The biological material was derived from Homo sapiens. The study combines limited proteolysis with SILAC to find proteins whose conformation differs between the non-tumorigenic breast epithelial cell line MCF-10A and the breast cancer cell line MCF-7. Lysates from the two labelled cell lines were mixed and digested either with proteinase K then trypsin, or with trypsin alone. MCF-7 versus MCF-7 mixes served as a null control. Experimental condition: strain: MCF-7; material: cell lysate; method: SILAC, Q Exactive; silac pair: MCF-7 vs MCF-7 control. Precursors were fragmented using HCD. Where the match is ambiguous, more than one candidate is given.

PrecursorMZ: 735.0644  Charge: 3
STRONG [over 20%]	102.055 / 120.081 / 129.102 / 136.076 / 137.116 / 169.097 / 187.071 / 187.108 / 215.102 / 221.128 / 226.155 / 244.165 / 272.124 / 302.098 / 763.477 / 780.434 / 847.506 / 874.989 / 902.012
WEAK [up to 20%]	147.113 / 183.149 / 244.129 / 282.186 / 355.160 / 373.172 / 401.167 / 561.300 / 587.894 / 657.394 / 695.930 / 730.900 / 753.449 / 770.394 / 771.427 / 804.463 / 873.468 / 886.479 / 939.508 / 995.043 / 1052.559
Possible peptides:
- VDGEPLGRVSFELFADKVPK, probability 0.90
Calculated mass: 2202.1685 Da
Share of listed intensity explained: 59%
Backbone bonds with an ion: 8 of 19
Protein match: Peptidyl-prolyl cis-trans isomerase A (PPIA, P62937)
Position in protein: 12-31
Measured neutral mass: 2202.171 Da
Fragment ions: immonium E at 102.055; immonium F at 120.081; y1-H2O at 129.102; y1 at 147.113; int GE at 187.071; a2 at 187.108; b2 at 215.102; y2-H2O at 226.155; a3 at 244.129; y2 at 244.165; b3 at 272.124; int DGE at 302.098; a4 at 373.172; b4 at 401.167; y6 at 657.394; y7 at 804.463; y16(2+) at 902.012; y18(2+) at 995.043; y19(2+) at 1052.559